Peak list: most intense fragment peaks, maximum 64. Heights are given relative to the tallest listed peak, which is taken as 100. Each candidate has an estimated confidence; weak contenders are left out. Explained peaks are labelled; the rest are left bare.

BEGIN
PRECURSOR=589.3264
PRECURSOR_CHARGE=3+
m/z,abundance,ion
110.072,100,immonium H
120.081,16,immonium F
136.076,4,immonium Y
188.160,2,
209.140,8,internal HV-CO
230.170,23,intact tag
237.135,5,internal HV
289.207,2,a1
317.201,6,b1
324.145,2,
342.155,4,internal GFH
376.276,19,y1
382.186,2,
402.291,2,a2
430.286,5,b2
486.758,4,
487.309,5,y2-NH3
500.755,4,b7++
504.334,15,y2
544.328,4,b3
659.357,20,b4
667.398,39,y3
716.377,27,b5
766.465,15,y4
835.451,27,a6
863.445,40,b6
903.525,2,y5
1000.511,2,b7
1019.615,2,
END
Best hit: [TMT6plex]-SINDGFHVYQK[TMT6plex]
Posterior probability: 0.99
Other contenders: none close
Chemical formula: C75[13C]8H126N18[15N]2O22 | Cleavages seen: 10 of 10 | From protein: Activin receptor type-1 (ACVR1, Q04771) | Position in protein: 58-68 | Taxon: Homo sapiens

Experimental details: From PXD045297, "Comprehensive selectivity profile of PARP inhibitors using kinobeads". Sample: Homo sapiens. Sample conditions: material: lysate mix of HEK293, K-562, HepG2 cells and placenta; method: kinobeads pull-down, TMT labelled. Proteolytic enzyme: trypsin.